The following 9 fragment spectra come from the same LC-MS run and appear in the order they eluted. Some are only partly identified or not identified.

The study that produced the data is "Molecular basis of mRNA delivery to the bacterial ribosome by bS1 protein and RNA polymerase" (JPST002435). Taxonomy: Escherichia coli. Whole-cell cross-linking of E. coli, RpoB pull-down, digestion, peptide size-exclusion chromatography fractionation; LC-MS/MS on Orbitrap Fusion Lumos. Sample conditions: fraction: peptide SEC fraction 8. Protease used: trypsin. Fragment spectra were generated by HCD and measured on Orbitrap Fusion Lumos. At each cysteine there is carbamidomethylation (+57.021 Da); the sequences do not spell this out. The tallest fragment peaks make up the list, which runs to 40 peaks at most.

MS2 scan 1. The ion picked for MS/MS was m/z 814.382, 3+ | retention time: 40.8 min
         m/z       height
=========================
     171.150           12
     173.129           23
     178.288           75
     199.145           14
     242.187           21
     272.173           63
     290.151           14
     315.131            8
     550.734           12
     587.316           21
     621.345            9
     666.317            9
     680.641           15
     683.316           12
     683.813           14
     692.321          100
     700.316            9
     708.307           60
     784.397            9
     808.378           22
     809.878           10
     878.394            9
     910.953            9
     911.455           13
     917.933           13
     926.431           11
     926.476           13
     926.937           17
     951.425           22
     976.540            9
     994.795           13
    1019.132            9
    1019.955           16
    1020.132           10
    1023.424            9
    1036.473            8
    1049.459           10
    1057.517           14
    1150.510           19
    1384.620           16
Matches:
#1 AAFLHASDIMPHTECVAGEEQK: 90%
Molecular formula: C104H161N29O35S2; Order not shown by the fragments: A1-F3, A6-I9, P11-H12, E14-A17, G18-K22
Ions assigned:
mz,ion
290.151,b3
683.813,y12-H2O 2+
808.378,precursor-H2O 3+
926.431,b17 2+
926.476,b9
926.937,b17 2+ isotope
951.425,y17 2+
1019.955,y18 2+
1049.459,y9
1057.517,b10
1150.510,y10
1384.620,y12

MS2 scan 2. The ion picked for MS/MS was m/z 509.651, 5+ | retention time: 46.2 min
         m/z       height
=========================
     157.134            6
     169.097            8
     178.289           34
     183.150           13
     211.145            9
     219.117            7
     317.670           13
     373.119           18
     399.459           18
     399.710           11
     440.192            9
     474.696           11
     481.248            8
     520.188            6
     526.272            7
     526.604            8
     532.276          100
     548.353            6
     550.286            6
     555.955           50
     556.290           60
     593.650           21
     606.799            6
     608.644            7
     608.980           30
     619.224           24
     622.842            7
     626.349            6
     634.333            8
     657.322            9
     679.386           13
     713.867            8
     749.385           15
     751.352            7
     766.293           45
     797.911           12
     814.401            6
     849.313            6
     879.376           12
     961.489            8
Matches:
#1 M(ox)VPCDFIAPAITHNPLSDHHQK: 90%
Molecular formula: C111H170N32O33S2; Order not shown by the fragments: M1-D5, H13-N14, P15-L16, S17-K22
Ions assigned:
mz,ion
169.097,internal AP
183.150,internal PL-CO
211.145,internal PL
219.117,a2
373.119,internal PCD
481.248,y8 2+
520.188,internal PCDF
532.276,y14 3+
555.955,y15 3+
556.290,y15 3+ isotope
593.650,y16 3+
606.799,y10 2+
619.224,b5
634.333,internal PAITHN
657.322,y11 2+
713.867,y12 2+
749.385,y13 2+
751.352,y6
766.293,b6
797.911,y14 2+
879.376,b7
961.489,y8

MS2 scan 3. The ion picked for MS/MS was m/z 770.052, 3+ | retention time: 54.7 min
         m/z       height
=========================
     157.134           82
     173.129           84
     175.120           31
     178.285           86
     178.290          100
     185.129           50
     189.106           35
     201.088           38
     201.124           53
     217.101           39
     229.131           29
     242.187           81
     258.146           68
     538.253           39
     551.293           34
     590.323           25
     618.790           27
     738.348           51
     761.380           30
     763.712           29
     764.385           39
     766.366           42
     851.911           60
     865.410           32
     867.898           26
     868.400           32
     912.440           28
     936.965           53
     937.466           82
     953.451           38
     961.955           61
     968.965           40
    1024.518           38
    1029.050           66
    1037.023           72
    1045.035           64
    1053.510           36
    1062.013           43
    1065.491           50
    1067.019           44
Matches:
#1 RVQSILQEM(ox)AAAESEIMETR: 60%
Ions assigned:
mz,ion
175.120,y1
551.293,b9 2+
764.385,precursor-NH3 3+
865.410,y7
1065.491,y9

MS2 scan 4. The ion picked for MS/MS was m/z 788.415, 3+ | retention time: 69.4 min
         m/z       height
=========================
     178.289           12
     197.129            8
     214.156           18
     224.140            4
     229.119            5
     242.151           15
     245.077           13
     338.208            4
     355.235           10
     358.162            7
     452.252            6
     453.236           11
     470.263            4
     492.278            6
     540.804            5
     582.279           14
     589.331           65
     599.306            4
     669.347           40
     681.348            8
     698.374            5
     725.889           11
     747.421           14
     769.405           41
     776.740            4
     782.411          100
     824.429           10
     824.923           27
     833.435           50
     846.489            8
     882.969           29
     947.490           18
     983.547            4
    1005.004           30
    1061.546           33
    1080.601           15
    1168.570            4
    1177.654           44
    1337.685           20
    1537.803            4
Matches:
#1 QLLDEVQSICPPHVTIMQVR: 99%
Molecular formula: C102H171N29O31S2; Order not shown by the fragments: Q1-L2, T15-R20
Ions assigned:
mz,ion
214.156,a2
224.140,b2-H2O
229.119,internal LD
242.151,b2
245.077,internal DE
338.208,b3-NH3
355.235,b3
358.162,internal LDE
452.252,b4-H2O
453.236,b4-NH3
470.263,b4
492.278,y8 2+
540.804,y9 2+
582.279,b5-NH3
589.331,y10 2+
599.306,b5
669.347,y11 2+
681.348,b6-NH3
698.374,b6
725.889,y12 2+
747.421,y6
769.405,y13 2+
782.411,precursor-H2O 3+
824.429,y14-H2O 2+
824.923,y14-NH3 2+
833.435,y14 2+
846.489,y7
882.969,y15 2+
947.490,y16 2+
983.547,y8
1005.004,y17 2+
1061.546,y18 2+
1080.601,y9
1168.570,b10-H2O
1177.654,y10
1337.685,y11
1537.803,y13

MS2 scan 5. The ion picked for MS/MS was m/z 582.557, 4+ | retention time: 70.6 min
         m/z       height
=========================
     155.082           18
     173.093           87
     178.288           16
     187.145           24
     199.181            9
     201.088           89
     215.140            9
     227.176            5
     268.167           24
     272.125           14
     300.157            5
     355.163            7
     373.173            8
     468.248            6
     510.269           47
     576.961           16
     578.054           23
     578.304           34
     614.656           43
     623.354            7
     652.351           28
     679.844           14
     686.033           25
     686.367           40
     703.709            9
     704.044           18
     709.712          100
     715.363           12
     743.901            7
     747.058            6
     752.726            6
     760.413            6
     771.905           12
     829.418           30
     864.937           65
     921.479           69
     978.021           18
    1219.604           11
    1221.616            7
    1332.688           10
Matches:
#1 AEATILADIAHQFWHIPHEK: 99%
Molecular formula: C108H159N29O29; Order not shown by the fragments: Q12-W14, P17-K20
Ions assigned:
mz,ion
173.093,a2
187.145,internal TI-CO
199.181,internal IL-CO
201.088,b2
215.140,internal TI
227.176,internal IL
272.125,b3
300.157,internal LAD
355.163,b4-H2O
373.173,b4
468.248,b5-H2O
510.269,y4
576.961,y14 3+
578.054,precursor-H2O 4+
578.304,precursor-NH3 4+
614.656,y15 3+
623.354,y5
652.351,y16 3+
679.844,y10 2+
686.033,y17 3+
686.367,y17 3+ isotope
709.712,y18 3+
715.363,y11 2+
752.726,y19 3+
760.413,y6
771.905,y12 2+
829.418,y13 2+
864.937,y14 2+
921.479,y15 2+
978.021,y16 2+
1221.616,y9

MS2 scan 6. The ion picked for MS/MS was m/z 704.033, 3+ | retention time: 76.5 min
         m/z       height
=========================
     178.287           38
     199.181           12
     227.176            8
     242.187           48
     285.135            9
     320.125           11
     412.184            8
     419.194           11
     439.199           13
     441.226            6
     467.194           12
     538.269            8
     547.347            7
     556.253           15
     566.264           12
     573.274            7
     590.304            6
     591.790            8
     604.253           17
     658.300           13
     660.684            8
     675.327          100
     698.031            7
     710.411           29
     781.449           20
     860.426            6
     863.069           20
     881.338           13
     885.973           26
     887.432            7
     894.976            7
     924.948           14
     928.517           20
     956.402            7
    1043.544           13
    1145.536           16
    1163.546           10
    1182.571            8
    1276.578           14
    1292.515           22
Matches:
#1 LLKEEGYSFDFAYTSVLK: 90%
Molecular formula: C100H148N20O30; Order not shown by the fragments: K3-F9, T14-K18
Ions assigned:
mz,ion
199.181,a2
227.176,b2
242.187,y2-H2O
547.347,y5
591.790,b10 2+
698.031,precursor-H2O 3+
710.411,y6
781.449,y7
928.517,y8
1043.544,y9
1182.571,b10

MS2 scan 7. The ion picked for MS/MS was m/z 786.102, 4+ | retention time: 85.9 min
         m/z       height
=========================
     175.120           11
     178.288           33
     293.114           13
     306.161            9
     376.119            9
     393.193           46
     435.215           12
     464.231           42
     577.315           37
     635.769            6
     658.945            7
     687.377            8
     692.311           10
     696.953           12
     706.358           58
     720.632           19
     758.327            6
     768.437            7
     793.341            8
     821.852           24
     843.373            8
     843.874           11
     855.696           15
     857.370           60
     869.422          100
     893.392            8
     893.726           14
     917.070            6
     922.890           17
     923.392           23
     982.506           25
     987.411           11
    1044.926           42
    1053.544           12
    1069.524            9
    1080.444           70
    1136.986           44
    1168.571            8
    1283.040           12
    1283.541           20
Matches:
#1 IHCMQHWYNLSDGAMEDALYEIASMR: 99%
Molecular formula: C135H201N37O42S4; Order not shown by the fragments: I1-N9, S11-D12
Ions assigned:
mz,ion
175.120,y1
293.114,internal YE
306.161,y2
376.119,internal MED
393.193,y3
435.215,y7 2+
464.231,y4
577.315,y5
635.769,b9 2+
692.311,b10 2+
696.953,b17 3+
706.358,y6
720.632,b18 3+
758.327,b19 3+
793.341,b12 2+
821.852,b13 2+
855.696,b21 3+
857.370,b14 2+
869.422,y7
893.392,b22 3+
893.726,b22 3+ isotope
917.070,b23 3+
922.890,b15 2+
923.392,b15 2+ isotope
982.506,y8
987.411,b16 2+
1044.926,b17 2+
1053.544,y9
1080.444,b18 2+
1136.986,b19 2+
1168.571,y10
1283.040,b21 2+
1283.541,b21 2+ isotope

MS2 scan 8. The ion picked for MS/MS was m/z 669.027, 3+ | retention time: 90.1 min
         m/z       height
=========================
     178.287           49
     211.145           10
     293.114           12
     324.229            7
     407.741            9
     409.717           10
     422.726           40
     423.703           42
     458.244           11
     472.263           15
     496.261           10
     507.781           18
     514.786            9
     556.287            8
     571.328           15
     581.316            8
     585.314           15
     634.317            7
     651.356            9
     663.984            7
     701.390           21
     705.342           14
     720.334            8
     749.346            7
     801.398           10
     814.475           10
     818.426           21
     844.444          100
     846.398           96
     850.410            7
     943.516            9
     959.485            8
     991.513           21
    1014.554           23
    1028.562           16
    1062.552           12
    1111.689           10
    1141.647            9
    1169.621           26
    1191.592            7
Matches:
#1 YEVPVIIEAFPETLAGEK: 90%
Molecular formula: C94H145N19O29; Order not shown by the fragments: Y1-E2, V3-I6, P11-K18
Ions assigned:
mz,ion
293.114,b2
422.726,y8 2+
496.261,y9 2+
701.390,b6
814.475,b7
844.444,y8
943.516,b8
991.513,y9
1014.554,b9
1062.552,y10
1191.592,y11

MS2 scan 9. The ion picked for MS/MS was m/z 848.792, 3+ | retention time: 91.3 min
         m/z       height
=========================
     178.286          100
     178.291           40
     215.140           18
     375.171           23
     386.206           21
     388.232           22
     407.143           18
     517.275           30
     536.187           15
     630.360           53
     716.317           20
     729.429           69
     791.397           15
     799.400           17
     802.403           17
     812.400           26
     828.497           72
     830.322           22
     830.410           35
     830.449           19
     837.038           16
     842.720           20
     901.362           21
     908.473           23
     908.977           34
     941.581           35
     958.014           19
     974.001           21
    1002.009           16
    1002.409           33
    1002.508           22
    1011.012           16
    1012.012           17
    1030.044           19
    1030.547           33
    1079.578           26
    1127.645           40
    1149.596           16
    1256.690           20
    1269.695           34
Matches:
#1 LVKDYLDGVDVAEGELVVLENVR: 90%
Molecular formula: C113H186N28O38; Order not shown by the fragments: L1-A12, G14-E15, N21-R23
Ions assigned:
mz,ion
388.232,y3
517.275,y4
630.360,y5
729.429,y6
802.403,b15 2+
828.497,y7
908.473,b17 2+
908.977,b17 2+ isotope
941.581,y8
958.014,b18 2+
1127.645,y10
1256.690,y11